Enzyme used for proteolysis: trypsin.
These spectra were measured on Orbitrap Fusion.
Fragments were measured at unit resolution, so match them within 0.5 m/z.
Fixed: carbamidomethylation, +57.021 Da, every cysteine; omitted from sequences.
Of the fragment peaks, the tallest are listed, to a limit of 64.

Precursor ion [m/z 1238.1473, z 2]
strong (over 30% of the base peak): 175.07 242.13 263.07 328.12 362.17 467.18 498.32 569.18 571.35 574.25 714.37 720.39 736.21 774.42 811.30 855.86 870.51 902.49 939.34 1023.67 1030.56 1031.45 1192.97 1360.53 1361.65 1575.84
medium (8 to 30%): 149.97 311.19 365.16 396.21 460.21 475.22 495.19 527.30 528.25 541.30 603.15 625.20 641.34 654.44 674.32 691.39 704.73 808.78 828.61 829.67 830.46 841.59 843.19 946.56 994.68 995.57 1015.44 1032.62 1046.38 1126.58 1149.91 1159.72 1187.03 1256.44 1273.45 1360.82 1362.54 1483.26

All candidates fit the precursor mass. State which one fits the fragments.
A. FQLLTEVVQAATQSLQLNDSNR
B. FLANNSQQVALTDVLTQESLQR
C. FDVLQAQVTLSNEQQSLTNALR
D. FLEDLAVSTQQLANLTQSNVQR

Final answer: C, FDVLQAQVTLSNEQQSLTNALR. b and y ions matched to peaks: 4 for A, 3 for B, 13 for C and 2 for D.

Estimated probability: 99%
Marked peaks:
* 175.07 = y_1
* 263.07 = b_2
* 362.17 = b_3
* 475.22 = b_4
* 574.25 = y_5
* 603.15 = b_5
* 674.32 = b_6
* 774.42 = y_7
* 828.61 = y_15-H2O 2+
* 902.49 = y_8
* 1030.56 = y_9
* 1159.72 = y_10
* 1360.53 = y_12